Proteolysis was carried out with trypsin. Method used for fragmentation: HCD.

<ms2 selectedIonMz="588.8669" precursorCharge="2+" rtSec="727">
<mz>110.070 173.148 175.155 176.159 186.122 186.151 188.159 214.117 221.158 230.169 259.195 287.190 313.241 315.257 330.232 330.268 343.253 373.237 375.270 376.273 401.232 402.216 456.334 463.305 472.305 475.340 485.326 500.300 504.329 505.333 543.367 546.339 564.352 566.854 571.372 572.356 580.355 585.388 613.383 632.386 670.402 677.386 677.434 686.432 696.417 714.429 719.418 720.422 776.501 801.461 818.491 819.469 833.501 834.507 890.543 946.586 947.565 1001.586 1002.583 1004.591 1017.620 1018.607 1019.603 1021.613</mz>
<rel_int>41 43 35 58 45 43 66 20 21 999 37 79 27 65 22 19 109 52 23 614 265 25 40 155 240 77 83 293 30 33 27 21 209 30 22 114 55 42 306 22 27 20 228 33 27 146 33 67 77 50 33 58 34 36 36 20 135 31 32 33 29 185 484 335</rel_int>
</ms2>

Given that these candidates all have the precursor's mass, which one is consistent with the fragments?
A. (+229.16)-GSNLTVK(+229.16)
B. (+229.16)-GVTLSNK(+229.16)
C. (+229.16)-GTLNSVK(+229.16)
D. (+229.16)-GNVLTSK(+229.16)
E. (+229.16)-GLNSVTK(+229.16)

The answer is D, (+229.16)-GNVLTSK(+229.16). The counts of b and y ions that match are 5 for A, 4 for B, 5 for C, 12 for D and 4 for E.

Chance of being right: 0.99
Annotated peaks: 376.273 y1, 463.305 y2, 564.352 y3, 677.434 y4, 776.501 y5, 890.543 y6, 287.190 b1, 401.232 b2, 500.300 b3, 613.383 b4, 714.429 b5, 801.461 b6, 546.339 y3-18, 696.417 b5-18, 259.195 a1, 373.237 a2, 472.305 a3, 585.388 a4, 686.432 a5, 580.355 precursor-17^2, 186.122 NV-28 internal, 214.117 NV internal, 230.169 cleaved tag